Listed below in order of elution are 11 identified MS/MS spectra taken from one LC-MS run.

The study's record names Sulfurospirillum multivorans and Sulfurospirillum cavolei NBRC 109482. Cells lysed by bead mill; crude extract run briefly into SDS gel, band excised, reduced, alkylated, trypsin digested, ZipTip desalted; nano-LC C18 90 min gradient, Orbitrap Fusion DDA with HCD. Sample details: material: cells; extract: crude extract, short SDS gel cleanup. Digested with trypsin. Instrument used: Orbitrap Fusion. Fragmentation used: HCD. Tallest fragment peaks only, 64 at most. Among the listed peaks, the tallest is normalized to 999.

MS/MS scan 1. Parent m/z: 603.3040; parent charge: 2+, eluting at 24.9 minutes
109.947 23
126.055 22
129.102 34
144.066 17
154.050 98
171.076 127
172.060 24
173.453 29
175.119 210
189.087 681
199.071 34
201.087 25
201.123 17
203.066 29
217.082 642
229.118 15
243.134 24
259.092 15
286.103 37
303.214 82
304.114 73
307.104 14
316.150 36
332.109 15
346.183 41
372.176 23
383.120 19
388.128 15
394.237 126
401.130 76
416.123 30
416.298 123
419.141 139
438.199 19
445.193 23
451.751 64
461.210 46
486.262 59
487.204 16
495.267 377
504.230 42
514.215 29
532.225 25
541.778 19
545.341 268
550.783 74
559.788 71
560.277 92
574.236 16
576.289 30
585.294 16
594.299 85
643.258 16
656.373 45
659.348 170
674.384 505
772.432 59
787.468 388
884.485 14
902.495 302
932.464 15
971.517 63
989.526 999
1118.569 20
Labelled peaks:
989.526,y(8)
189.087,a(2)
217.082,b(2)
674.384,y(5)
787.468,y(6)
495.267,y(8)++
902.495,y(7)
545.341,y(4)
175.119,y(1)
419.141,b(4)
394.237,y(6)++
416.298,y(3)
594.299,precursor-H2O++
303.214,y(2)
401.130,b(4)-H2O
550.783,y(9)-H2O++
304.114,b(3)
559.788,y(9)++
451.751,y(7)++
971.517,y(8)-H2O
486.262,y(8)-H2O++
656.373,y(5)-H2O
504.230,a(5)
286.103,b(3)-H2O
316.150,internal SDL
199.071,b(2)-H2O
514.215,b(5)-H2O
203.066,internal SD
532.225,b(5)
243.134,internal LE
372.176,internal LEE
445.193,internal ESDL
1118.569,y(9)
201.123,internal DL-CO
643.258,b(6)-H2O
487.204,internal DLEE
332.109,internal ESD
259.092,internal EE
229.118,internal DL
884.485,y(7)-H2O
Likeliest peptide: SESDLEELKR, firm, 99%
Error: -0.1 ppm
Measured neutral mass: 1204.593 Da

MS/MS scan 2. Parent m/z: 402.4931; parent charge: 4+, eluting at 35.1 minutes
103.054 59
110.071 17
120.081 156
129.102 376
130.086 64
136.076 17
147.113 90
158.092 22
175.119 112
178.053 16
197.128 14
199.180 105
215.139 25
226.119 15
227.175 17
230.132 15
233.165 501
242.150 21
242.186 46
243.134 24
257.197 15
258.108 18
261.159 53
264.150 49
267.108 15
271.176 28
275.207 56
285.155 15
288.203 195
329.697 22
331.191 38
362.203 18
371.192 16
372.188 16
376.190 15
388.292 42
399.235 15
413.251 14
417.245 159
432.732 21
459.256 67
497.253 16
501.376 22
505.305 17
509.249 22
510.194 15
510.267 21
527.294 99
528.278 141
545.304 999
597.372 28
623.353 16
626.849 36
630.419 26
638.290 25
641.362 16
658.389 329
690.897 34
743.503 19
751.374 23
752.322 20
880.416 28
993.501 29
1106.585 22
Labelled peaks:
129.102,y(1)-H2O
199.180,a(2)
147.113,y(1)
130.086,y(1)-NH3
275.207,y(2)
388.292,y(3)
626.849,y(10)++
690.897,y(11)++
630.419,y(5)
501.376,y(4)
1106.585,b(9)
432.732,b(7)++
743.503,y(6)
227.175,b(2)
110.071,H immonium
505.305,y(8)++
257.197,y(2)-H2O
Likeliest peptide: IIKNEHELEILKK, good, 90%
Error: -1.3 ppm
Measured neutral mass: 1605.943 Da

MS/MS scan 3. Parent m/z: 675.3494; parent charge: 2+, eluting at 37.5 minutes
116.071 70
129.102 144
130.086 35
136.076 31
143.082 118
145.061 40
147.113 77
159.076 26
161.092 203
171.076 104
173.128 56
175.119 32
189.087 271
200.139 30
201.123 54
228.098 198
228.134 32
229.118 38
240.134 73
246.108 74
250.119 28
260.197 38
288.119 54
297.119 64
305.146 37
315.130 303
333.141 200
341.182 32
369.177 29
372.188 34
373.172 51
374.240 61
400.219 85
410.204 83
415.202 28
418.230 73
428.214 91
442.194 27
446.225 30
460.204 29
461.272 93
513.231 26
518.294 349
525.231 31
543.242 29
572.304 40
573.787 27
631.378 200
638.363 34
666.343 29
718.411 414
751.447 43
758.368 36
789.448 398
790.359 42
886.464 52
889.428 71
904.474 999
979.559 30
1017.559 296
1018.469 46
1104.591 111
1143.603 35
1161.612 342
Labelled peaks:
904.474,y(9)
718.411,y(7)
789.448,y(8)
518.294,y(5)
1161.612,y(12)
315.130,b(4)-H2O
1017.559,y(10)
189.087,b(2)
161.092,a(2)
333.141,b(4)
631.378,y(6)
228.098,b(3)-H2O
129.102,y(1)-H2O
1104.591,y(11)
171.076,b(2)-H2O
461.272,y(4)
428.214,b(5)-H2O
147.113,y(1)
246.108,b(3)
418.230,a(5)
889.428,b(10)
374.240,y(3)
173.128,internal SI-CO
201.123,internal SI
886.464,y(9)-H2O
373.172,internal GSID
572.304,y(12)-H2O++
145.061,internal GS
229.118,internal ID
260.197,y(2)
305.146,a(4)
130.086,y(1)-NH3
1143.603,y(12)-H2O
372.188,internal LGSN
228.134,internal NI
446.225,b(5)
200.139,internal NI-CO
543.242,b(6)-H2O
666.343,precursor-H2O++
159.076,internal TG
Likeliest peptide: STGSIDASLGSNIK, firm, 99%
Error: +0.6 ppm
Measured neutral mass: 1348.684 Da

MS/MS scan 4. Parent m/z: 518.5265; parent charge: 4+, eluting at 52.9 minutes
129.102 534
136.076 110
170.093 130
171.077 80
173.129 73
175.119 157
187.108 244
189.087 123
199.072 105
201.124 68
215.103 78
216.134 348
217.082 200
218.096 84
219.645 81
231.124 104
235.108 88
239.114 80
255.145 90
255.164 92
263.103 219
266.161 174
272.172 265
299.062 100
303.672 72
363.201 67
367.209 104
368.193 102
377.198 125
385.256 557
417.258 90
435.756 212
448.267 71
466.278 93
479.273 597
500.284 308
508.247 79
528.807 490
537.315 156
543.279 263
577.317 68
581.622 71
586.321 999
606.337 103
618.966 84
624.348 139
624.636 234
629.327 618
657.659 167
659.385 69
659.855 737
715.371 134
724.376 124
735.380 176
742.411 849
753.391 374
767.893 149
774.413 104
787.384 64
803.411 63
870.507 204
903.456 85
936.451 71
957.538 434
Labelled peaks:
586.321,y(10)++
742.411,y(6)
659.855,y(11)++
629.327,y(5)
479.273,y(8)++
385.256,y(3)
528.807,y(9)++
957.538,y(8)
753.391,b(7)
216.134,internal SK
500.284,y(4)
272.172,y(2)
187.108,internal VS
263.103,internal FD
435.756,y(7)++
870.507,y(7)
217.082,internal SE
735.380,b(7)-H2O
266.161,b(2)
175.119,y(1)
537.315,b(5)
767.893,y(13)++
624.348,b(6)
715.371,y(12)-H2O++
377.198,b(7)++
724.376,y(12)++
189.087,internal SE-CO
199.072,internal SE-H2O
367.209,b(3)
606.337,b(6)-H2O
368.193,b(7)-H2O++
466.278,b(4)
255.145,y(2)-NH3
235.108,internal FD-CO
239.114,internal HT
508.247,b(9)++
215.103,internal DV
173.129,internal TV-CO
303.672,b(6)-H2O++
448.267,b(4)-H2O
201.124,internal TV
577.317,y(10)-H2O++
803.411,y(14)++
Likeliest peptide: KHTVASEFDVSKLEDLPR, firm, 99%
Error: +1.1 ppm
Measured neutral mass: 2070.077 Da

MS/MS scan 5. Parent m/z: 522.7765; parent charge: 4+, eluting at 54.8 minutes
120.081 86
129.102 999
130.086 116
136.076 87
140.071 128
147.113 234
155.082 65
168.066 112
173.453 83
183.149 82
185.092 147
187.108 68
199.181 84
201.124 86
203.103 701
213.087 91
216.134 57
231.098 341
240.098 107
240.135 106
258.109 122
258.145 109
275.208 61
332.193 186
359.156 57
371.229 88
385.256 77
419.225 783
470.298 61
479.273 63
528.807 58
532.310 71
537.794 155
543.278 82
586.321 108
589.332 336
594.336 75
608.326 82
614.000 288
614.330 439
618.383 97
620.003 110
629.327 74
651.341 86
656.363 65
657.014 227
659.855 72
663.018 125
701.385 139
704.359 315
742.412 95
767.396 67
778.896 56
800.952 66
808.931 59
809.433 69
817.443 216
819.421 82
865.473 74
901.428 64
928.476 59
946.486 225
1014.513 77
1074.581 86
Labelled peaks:
129.102,y(1)-H2O
419.225,y(4)
203.103,a(2)
231.098,b(2)
589.332,y(6)
704.359,y(7)
147.113,y(1)
946.486,y(9)
817.443,y(8)
332.193,y(3)
537.794,y(10)++
701.385,y(13)++
663.018,y(18)+++
258.109,internal EQ
130.086,y(1)-NH3
620.003,y(17)+++
258.145,y(2)-NH3
240.098,internal EQ-H2O
213.087,b(2)-H2O
371.229,internal IKE
1074.581,y(10)
201.124,internal LS
1014.513,b(9)
594.336,y(11)++
865.473,y(16)++
532.310,y(5)
800.952,y(15)++
901.428,b(8)
470.298,internal VIKE
928.476,y(9)-H2O
359.156,b(3)
778.896,b(14)++
Likeliest peptide: TEQEAKDVIKELDGLSGQK, firm, 99%
Error: +1.1 ppm
Measured neutral mass: 2087.077 Da

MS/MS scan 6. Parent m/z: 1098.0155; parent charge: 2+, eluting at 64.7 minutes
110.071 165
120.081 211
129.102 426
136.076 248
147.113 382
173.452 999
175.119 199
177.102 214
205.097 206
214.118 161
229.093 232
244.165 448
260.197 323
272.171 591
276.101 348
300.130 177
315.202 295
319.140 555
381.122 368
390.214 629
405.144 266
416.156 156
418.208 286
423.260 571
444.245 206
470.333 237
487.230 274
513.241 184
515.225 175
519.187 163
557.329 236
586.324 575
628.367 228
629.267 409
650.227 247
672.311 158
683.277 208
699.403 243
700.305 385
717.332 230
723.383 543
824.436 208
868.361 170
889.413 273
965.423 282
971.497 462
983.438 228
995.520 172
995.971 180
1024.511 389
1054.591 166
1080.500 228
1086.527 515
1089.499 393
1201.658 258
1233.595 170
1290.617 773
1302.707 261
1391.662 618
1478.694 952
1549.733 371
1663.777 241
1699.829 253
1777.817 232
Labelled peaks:
1478.694,y(12)
1290.617,y(10)
390.214,a(5)
1391.662,y(11)
586.324,y(4)
423.260,y(3)
319.140,b(4)
723.383,y(5)
1086.527,y(8)
971.497,y(7)
129.102,y(1)-H2O
629.267,b(7)-NH3
1089.499,precursor-NH3++
700.305,b(8)-NH3
147.113,y(1)
1549.733,y(13)
260.197,y(2)
418.208,b(5)
889.413,y(15)++
136.076,Y immonium
1663.777,y(14)
229.093,internal NN
1777.817,y(15)
717.332,b(8)
177.102,a(2)
120.081,F immonium
824.436,y(6)
205.097,b(2)
995.971,y(18)++
300.130,internal NNA
515.225,b(6)-NH3
1233.595,y(9)
110.071,H immonium
214.118,internal VN
Likeliest peptide: GFGGVNNASTGFDFTHYYIK, firm, 99%
Error: +2.0 ppm
Measured neutral mass: 2194.016 Da

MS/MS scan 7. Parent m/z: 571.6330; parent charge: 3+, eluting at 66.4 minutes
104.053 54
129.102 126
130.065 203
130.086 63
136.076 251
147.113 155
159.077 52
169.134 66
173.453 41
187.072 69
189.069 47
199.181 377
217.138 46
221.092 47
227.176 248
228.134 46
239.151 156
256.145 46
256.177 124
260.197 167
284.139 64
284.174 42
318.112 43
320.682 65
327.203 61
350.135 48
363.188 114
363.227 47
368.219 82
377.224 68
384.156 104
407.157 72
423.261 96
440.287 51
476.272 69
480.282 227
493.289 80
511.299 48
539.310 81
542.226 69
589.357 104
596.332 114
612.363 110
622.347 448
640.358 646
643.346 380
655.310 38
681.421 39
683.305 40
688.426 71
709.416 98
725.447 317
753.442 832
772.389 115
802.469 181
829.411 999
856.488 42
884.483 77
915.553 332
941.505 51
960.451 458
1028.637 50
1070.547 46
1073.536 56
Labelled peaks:
829.411,y(7)
753.442,b(6)
640.358,b(5)
960.451,y(8)
622.347,b(5)-H2O
643.346,y(5)
725.447,a(6)
136.076,Y immonium
480.282,y(4)
260.197,y(2)
239.151,b(2)-NH3
147.113,y(1)
129.102,y(1)-H2O
256.177,b(2)
772.389,y(6)
612.363,a(5)
384.156,internal YGY
423.261,y(3)
368.219,b(6)-H2O++
539.310,b(4)
884.483,b(7)
407.157,internal GEYG
187.072,internal GE
377.224,b(6)++
320.682,b(5)++
284.139,internal PW
130.086,y(1)-NH3
1073.536,y(9)
104.053,M immonium
159.077,internal GE-CO
941.505,b(8)
350.135,internal GEY
189.069,internal MG
221.092,internal YG
256.145,internal PW-CO
1070.547,b(9)
318.112,internal MGE
856.488,a(7)
Likeliest peptide: VRPWTLMGEYGYLK, firm, 99%
Error: +0.9 ppm
Measured neutral mass: 1711.877 Da

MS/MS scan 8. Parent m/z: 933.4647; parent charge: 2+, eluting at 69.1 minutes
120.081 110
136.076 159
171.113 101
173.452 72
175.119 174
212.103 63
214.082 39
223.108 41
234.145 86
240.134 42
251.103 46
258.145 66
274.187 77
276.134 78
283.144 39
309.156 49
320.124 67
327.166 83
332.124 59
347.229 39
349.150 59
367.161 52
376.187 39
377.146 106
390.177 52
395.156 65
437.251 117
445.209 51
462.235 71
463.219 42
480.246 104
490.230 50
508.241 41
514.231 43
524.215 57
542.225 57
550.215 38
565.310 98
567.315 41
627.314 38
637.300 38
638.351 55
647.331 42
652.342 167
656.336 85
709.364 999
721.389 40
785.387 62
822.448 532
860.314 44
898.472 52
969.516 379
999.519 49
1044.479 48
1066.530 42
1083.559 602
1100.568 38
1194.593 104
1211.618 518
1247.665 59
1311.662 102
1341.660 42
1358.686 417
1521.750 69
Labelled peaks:
709.364,y(6)
1083.559,y(9)
822.448,y(7)
1211.618,y(10)
1358.686,y(11)
969.516,y(8)
175.119,y(1)
652.342,y(5)
136.076,Y immonium
437.251,y(3)
120.081,F immonium
1194.593,y(10)-NH3
480.246,a(5)
171.113,b(2)
565.310,y(4)
327.166,b(4)-H2O
276.134,internal FQ
274.187,y(2)
1521.750,y(12)
258.145,b(3)
395.156,internal GSSY
390.177,internal FQN
490.230,b(5)-H2O
1044.479,b(9)
251.103,internal SY
1066.530,y(9)-NH3
1341.660,y(11)-NH3
240.134,b(3)-H2O
508.241,b(5)
223.108,internal SY-CO
637.300,b(6)-H2O
Likeliest peptide: IGSSYFQNFIGSQYVR, firm, 99%
Error: +2.2 ppm
Measured neutral mass: 1864.915 Da

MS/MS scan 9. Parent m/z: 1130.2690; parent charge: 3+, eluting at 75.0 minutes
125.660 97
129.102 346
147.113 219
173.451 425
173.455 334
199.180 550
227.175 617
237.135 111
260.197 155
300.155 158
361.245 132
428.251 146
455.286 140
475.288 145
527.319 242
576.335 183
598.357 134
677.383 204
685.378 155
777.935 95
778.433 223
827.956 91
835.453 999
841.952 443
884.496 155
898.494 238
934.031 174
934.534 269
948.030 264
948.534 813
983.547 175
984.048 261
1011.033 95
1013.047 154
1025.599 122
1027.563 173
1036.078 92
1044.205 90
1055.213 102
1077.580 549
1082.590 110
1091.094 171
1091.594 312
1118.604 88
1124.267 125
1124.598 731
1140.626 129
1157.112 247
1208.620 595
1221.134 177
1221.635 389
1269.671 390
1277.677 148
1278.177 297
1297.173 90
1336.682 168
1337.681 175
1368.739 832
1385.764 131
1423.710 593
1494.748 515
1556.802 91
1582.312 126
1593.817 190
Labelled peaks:
835.453,y(8)
1368.739,b(12)
948.534,y(9)
1124.598,precursor-NH3+++
227.175,b(2)
1208.620,y(11)
1423.710,y(13)
199.180,a(2)
1077.580,y(10)
1494.748,y(14)
841.952,b(15)++
1269.671,b(11)
1221.635,b(22)++ M+1
129.102,y(1)-H2O
1091.594,b(20)++ M+1
1278.177,b(23)++ M+1
948.030,b(17)++
984.048,b(18)++ M+1
898.494,b(16)++
778.433,y(7)
147.113,y(1)
677.383,y(6)
1593.817,y(15)
576.335,y(5)
1221.134,b(22)++
983.547,b(18)++
1337.681,y(12) M+1
1091.094,b(20)++
1336.682,y(12)
300.155,internal GEL
260.197,y(2)
685.378,b(6)
1277.677,b(23)++
428.251,internal KGEL
475.288,y(4)
455.286,b(4)
361.245,y(3)
1140.626,b(10)
1124.267,precursor-H2O+++
1025.599,b(9)
1011.033,y(19)++
1556.802,b(29)-NH3++
1297.173,b(24)-H2O++
Likeliest peptide: LLLDTELARDEVKGELVASQMELGTTTNTLK, firm, 99%
Error: +1.3 ppm
Measured neutral mass: 3387.785 Da

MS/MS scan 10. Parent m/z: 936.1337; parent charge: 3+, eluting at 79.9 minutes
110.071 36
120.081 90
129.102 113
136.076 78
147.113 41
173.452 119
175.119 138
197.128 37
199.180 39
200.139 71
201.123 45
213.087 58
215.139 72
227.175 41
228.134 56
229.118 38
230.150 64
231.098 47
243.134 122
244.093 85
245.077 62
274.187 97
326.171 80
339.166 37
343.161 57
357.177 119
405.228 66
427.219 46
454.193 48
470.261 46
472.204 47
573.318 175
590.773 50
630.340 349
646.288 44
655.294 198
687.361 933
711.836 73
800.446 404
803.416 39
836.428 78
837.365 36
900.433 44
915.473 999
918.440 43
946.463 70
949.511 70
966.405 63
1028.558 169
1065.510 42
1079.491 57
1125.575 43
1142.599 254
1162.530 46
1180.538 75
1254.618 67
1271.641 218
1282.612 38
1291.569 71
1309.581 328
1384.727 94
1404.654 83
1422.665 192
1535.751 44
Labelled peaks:
915.473,y(9)
687.361,y(7)
800.446,y(8)
630.340,y(6)
1309.581,b(11)
1142.599,y(11)
1271.641,y(12)
655.294,b(11)++
1422.665,b(12)
1028.558,y(10)
175.119,y(1)
243.134,internal EI
357.177,internal IEN
274.187,y(2)
1384.727,y(13)
120.081,F immonium
244.093,internal EN
1404.654,b(12)-H2O
326.171,b(3)-H2O
1180.538,b(10)
711.836,b(12)++
215.139,internal TI
1291.569,b(11)-H2O
200.139,internal NI-CO
946.463,b(16)++
1254.618,y(12)-NH3
405.228,y(3)
230.150,internal TK
245.077,internal ED
213.087,b(2)-H2O
343.161,internal NID
228.134,internal NI
590.773,b(10)++
472.204,internal ENID
231.098,b(2)
470.261,internal IIEN
427.219,b(4)-H2O
1162.530,b(10)-H2O
201.123,internal ID-CO
646.288,b(11)-H2O++
900.433,b(8)-H2O
1535.751,b(13)
918.440,b(8)
1125.575,y(11)-NH3
1065.510,b(9)
227.175,internal II
199.180,internal II-CO
803.416,b(7)
229.118,internal ID
197.128,internal TI-H2O
339.166,internal IEN-H2O
Likeliest peptide: ETITKTEDFDEIIENIDIGGPAMVR, firm, 99%
Error: +1.8 ppm
Measured neutral mass: 2805.379 Da

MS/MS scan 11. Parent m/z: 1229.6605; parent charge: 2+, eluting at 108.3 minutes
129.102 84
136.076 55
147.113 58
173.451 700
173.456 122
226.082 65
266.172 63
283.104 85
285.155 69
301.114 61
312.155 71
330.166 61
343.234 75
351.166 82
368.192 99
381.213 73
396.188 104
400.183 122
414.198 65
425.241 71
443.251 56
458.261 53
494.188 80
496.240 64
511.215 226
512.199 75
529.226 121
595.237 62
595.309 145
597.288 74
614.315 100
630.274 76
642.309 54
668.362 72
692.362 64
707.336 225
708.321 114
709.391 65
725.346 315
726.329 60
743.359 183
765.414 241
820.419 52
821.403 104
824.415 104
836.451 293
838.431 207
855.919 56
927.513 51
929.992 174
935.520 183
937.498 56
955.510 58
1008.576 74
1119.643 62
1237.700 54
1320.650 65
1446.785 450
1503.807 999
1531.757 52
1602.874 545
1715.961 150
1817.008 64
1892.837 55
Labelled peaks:
1503.807,y(15)
1602.874,y(16)
1446.785,y(14)
725.346,b(7)-H2O
836.451,y(8)
765.414,y(7)
511.215,b(5)-H2O
838.431,b(8)-H2O
935.520,y(9)
743.359,b(7)
1715.961,y(17)
595.309,y(5)
400.183,internal NGID
529.226,b(5)
396.188,b(4)-H2O
614.315,a(6)
283.104,b(3)-H2O
129.102,y(1)-H2O
512.199,b(5)-NH3
381.213,y(3)
312.155,internal DLT-H2O
285.155,internal NGI
226.082,b(2)-H2O
414.198,b(4)
496.240,y(4)
1817.008,y(18)
1119.643,y(11)
330.166,internal DLT
301.114,b(3)
726.329,b(7)-NH3
147.113,y(1)
955.510,b(9)
937.498,b(9)-H2O
443.251,internal IDLT
642.309,b(6)
927.513,a(9)
Likeliest peptide: ENGIDLTIVGPETALVAGIVDSFK, firm, 99%
Error: +2.5 ppm
Measured neutral mass: 2457.306 Da